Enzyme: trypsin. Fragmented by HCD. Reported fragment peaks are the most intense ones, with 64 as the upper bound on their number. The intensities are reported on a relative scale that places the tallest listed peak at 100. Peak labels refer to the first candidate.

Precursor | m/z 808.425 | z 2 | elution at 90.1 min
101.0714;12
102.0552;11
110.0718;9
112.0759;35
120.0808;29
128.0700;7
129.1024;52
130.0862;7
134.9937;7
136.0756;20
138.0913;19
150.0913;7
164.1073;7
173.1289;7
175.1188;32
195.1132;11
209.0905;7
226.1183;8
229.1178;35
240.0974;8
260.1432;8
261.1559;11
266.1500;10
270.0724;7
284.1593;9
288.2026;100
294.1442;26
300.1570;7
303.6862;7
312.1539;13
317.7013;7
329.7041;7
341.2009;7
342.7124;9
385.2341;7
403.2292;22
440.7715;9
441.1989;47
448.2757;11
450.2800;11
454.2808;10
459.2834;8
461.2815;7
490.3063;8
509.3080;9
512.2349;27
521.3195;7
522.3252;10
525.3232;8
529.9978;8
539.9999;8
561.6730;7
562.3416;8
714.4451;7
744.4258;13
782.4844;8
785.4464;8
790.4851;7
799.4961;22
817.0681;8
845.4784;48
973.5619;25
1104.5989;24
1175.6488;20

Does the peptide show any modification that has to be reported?
Yes, the peptide carries cyclisation to pyroglutamate on the N-terminus.

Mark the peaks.
175.1188: y1; 288.2026: y2; 403.2292: y3; 744.4258: y6; 845.4784: y7; 973.5619: y8; 1104.5989: y9; 1175.6488: y10; 312.1539: b3; 441.1989: b4; 512.2349: b5; 294.1442: b3-H2O; 284.1593: a3; 229.1178: internal VE; 260.1432: internal MK; 300.1570: internal VEA; 101.0714: Q immonium; 102.0552: E immonium

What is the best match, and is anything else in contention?
[-17.0265]-QTVEAMKTILDDLR [0.99]